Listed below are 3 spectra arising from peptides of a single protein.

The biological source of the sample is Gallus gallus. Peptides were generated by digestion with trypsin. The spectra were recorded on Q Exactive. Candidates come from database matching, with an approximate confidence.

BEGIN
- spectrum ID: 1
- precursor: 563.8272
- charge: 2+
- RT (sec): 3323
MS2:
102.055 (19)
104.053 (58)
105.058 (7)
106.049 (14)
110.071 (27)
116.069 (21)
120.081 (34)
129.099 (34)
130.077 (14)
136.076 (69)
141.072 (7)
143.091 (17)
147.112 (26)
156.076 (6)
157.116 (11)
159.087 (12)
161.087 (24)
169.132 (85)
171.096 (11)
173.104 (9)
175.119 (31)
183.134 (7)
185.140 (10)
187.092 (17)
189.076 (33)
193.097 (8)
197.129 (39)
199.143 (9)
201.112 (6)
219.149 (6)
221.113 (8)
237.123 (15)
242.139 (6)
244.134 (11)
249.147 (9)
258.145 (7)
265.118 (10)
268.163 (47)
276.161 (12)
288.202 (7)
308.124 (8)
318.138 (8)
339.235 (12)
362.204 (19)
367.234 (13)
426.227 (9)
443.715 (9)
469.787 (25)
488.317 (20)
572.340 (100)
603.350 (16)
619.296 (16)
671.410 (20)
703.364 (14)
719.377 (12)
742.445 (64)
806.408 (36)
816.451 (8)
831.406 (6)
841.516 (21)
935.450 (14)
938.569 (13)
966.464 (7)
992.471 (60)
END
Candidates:
1. STPVAVPLSQK 99%
Annotation: {"y1+": 147.112, "a3+": 258.145, "y3+": 362.204, "internal-PVAV": 367.234, "y9++": 469.787, "y5+": 572.340, "y6+": 671.410, "y7+": 742.445, "y8+": 841.516, "y9+": 938.569}

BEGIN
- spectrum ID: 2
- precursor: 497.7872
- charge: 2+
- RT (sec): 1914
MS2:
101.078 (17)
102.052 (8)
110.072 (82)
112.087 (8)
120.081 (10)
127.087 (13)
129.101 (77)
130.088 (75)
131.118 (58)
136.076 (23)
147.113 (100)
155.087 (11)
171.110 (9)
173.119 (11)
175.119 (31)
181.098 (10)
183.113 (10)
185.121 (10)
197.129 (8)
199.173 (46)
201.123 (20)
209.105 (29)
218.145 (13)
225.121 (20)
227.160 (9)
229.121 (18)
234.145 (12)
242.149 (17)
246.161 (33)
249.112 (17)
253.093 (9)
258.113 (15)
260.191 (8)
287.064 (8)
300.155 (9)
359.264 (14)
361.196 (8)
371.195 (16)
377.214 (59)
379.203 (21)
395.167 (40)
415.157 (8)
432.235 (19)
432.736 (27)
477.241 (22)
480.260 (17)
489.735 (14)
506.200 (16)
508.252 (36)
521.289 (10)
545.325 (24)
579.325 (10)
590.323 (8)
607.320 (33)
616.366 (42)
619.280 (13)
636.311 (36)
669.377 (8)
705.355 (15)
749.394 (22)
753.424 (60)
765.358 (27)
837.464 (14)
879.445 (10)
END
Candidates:
1. LQHAADLVK 99%
Annotation: {"imm. H": 110.072, "y1-H2O+": 129.101, "y1-NH3+": 130.088, "y1+": 147.113, "b2-NH3+": 225.121, "b2+": 242.149, "internal-ADL": 300.155, "y3+": 359.264, "b3-H2O+": 361.196, "internal-AADL": 371.195, "y7++": 377.214, "b3+": 379.203, "internal-HAAD": 395.167, "b4-H2O+": 432.235, "y8-NH3++": 432.736, "b5+": 521.289, "y5+": 545.325, "y6+": 616.366, "b6-NH3+": 619.280, "b6+": 636.311, "b7+": 749.394, "y7+": 753.424}

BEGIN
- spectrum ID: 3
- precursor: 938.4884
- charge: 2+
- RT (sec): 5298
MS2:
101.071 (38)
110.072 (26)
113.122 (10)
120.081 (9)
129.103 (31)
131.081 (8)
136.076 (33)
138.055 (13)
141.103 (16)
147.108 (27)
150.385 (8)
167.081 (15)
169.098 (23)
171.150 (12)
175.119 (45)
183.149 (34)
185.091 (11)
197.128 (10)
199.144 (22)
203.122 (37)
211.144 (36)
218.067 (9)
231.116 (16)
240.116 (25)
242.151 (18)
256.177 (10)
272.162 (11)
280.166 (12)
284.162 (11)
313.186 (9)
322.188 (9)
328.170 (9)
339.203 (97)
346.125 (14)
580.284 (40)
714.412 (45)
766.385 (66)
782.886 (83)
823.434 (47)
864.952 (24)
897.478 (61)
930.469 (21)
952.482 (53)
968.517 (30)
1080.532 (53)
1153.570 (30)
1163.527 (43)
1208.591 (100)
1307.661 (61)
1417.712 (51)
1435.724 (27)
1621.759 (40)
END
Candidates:
1. MVPLQVQQSVSVYNQR 99%
Annotation: {"imm. Q": 101.071, "imm. Y": 136.076, "y1+": 175.119, "internal-PL-CO": 183.149, "internal-VP": 197.128, "a2+": 203.122, "internal-PL": 211.144, "b2+": 231.116, "internal-LQ": 242.151, "b3+": 328.170, "internal-PLQ": 339.203, "y4+": 580.284, "y6+": 766.385, "y14++": 823.434, "y8+": 952.482, "y9+": 1080.532, "y10+": 1208.591, "y11+": 1307.661, "y12-H2O+": 1417.712, "y12+": 1435.724}

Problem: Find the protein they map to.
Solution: Programmed cell death 6-interacting protein (PDCD6IP, Q5ZJ70).

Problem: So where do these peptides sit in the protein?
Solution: LQHAADLVK (281-289), STPVAVPLSQK (344-354), MVPLQVQQSVSVYNQR (362-377).

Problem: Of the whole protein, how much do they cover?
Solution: 36 of 882 residues covered (4%).